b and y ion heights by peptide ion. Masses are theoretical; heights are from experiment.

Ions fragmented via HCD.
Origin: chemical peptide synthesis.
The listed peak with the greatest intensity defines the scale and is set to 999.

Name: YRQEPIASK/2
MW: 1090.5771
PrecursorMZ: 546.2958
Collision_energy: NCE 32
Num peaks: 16
147.113 490 y1
234.145 929 y2
289.140 40 b4++
305.182 569 y3
320.172 140 b2
337.666 589 b5++
394.208 110 b6++
429.727 130 b7++
473.243 70 b8++
515.319 190 y5
577.273 609 b4
674.326 200 b5
772.420 70 y7
787.410 759 b6
858.447 999 b7
945.479 450 b8

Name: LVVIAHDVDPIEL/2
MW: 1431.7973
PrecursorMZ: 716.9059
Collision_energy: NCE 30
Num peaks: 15
132.102 325 y1
213.160 241 b2
261.145 132 y2
312.228 108 b3
471.281 144 y4
481.769 132 b9++
530.295 169 b10++
586.308 72 y5
633.408 72 b6
748.435 144 b7
847.504 156 b8
962.531 999 b9
1059.583 229 b10
1172.667 349 b11
1301.710 36 b12

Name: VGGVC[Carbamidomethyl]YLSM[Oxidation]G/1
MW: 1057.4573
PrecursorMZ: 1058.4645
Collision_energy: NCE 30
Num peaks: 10
214.119 350 b3
223.075 370 y2
310.107 999 y3
313.187 579 b4
423.191 500 y4
473.218 370 b5
586.254 370 y5
636.281 599 b6
746.285 250 y6
749.365 280 b7

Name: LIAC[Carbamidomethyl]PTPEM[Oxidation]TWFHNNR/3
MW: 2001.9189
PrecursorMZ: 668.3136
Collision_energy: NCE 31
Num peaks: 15
175.119 150 y1
227.175 360 b2
298.213 150 b3
403.205 100 y3
540.264 190 y4
561.251 40 y8++
674.299 999 y10++
687.332 170 y5
724.822 160 y11++
773.349 589 y12++
853.364 90 y13++
873.411 90 y6
888.883 90 y14++
974.459 120 y7
1347.590 130 y10

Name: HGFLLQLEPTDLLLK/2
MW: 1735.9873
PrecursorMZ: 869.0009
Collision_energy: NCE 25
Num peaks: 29
147.113 320 y1
195.088 629 b2
260.197 470 y2
342.156 500 b3
373.281 180 y3
455.240 669 b4
486.365 460 y4
568.324 839 b5
626.322 260 b11++
641.884 30 y11++
682.864 450 b12++
696.383 609 b6
739.406 290 b13++
771.961 80 y13++
795.948 110 b14++
799.492 949 y7
809.467 639 b7
928.535 699 y8
938.509 999 b8
1041.619 649 y9
1169.678 659 y10
1251.637 410 b11
1282.762 539 y11
1364.721 150 b12
1395.846 260 y12
1477.805 250 b13
1542.914 200 y13
1590.889 160 b14
1599.936 120 y14

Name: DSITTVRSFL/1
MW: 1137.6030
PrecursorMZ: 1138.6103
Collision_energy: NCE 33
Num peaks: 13
203.066 140 b2
316.150 609 b3
366.202 125 y3
417.198 765 b4
518.246 234 b5
522.303 359 y4
617.314 125 b6
621.372 359 y5
722.420 172 y6
773.415 999 b7
860.447 250 b8
1007.516 187 b9
1023.583 890 y9

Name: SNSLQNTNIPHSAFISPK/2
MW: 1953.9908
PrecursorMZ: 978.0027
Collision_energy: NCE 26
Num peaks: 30
202.082 30 b2
244.166 160 y2
289.114 70 b3
331.198 200 y3
402.198 40 b4
444.282 40 y4
530.257 50 b5
591.350 70 y5
644.300 40 b6
662.387 40 y6
713.378 30 y13++
745.348 50 b7
749.419 60 y7
777.407 100 y14++
833.949 70 y15++
856.424 10 b16++
859.390 40 b8
877.465 60 y16++
886.478 30 y8
972.474 300 b9
983.531 999 y9
1096.615 90 y10
1206.586 40 b11
1210.658 120 y11
1311.706 80 y12
1364.655 30 b13
1425.749 120 y13
1553.807 40 y14
1624.808 50 b15
1711.840 30 b16

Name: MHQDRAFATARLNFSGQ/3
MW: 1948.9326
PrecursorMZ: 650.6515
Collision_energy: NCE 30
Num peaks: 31
147.076 879 y1
204.098 500 y2
269.107 769 b2
291.130 140 y3
334.650 40 b5++
370.169 50 b6++
397.165 70 b3
438.198 40 y4
443.703 140 b7++
479.222 120 b8++
512.192 20 b4
529.745 40 b9++
565.264 20 b10++
641.831 70 y12++
643.315 100 b11++
665.325 10 y6
699.857 40 b12++
719.881 80 y13++
756.878 250 b13++
777.395 190 y14++
821.426 40 y7
830.412 260 b14++
841.424 999 y15++
873.928 480 b15++
886.399 30 b7
892.464 60 y8
902.439 769 b16++
909.953 320 y16++
957.436 30 b8
993.511 80 y9
1064.548 100 y10

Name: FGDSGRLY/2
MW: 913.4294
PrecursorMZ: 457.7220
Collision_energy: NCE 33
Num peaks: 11
182.081 130 y1
205.097 190 b2
295.165 20 y2
320.124 50 b3
451.266 20 y3
508.288 150 y4
595.320 689 y5
620.279 30 b6
710.347 490 y6
733.363 10 b7
767.368 999 y7

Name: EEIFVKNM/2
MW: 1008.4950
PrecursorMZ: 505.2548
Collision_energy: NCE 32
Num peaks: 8
150.058 819 y1
259.092 689 b2
264.101 280 y2
372.177 80 b3
392.196 999 y3
491.265 490 y4
638.333 609 y5
751.417 150 y6